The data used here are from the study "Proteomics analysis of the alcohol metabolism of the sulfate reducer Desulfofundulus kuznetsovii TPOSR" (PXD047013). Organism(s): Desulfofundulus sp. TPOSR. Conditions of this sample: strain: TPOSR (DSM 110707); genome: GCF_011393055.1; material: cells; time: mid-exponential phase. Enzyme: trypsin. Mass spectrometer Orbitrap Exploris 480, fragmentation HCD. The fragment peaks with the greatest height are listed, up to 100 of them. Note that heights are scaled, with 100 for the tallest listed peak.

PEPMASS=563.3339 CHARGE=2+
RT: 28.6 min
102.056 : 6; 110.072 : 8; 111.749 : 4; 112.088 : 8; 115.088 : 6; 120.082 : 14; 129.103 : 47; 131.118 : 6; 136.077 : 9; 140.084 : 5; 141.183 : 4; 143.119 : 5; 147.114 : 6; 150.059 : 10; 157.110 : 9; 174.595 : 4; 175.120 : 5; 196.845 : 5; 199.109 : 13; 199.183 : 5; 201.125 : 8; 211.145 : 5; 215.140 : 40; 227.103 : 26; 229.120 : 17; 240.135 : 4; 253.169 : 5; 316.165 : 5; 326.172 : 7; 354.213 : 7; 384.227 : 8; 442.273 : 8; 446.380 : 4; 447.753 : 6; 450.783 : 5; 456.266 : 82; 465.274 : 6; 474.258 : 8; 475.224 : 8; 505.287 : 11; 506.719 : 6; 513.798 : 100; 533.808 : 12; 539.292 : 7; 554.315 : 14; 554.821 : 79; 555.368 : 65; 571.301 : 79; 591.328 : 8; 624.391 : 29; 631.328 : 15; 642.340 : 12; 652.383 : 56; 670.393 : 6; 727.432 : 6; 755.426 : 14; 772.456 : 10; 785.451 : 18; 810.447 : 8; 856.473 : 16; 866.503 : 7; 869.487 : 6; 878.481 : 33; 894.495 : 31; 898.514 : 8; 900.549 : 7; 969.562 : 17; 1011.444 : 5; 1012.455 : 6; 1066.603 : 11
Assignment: RLWDALRPV (0.99)
Modified residues: none
Calculated mass: 1124.6455 Da
Precursor error: +6.9 ppm
Explained intensity: 39%
Peak annotations: 112.088 (Imm-R-NH3); 215.140 (y2); 253.169 (b2-NH3); 354.213 (y3-NH3); 447.753 (b7-NH3^2); 554.821 (precursor-NH3^2); 555.368 (y5); 571.301 (b4); 642.340 (b5); 652.383 (y6-H2O); 670.393 (y6); 727.432 (a6); 755.426 (b6); 856.473 (y7); 894.495 (b7-NH3); 969.562 (y8)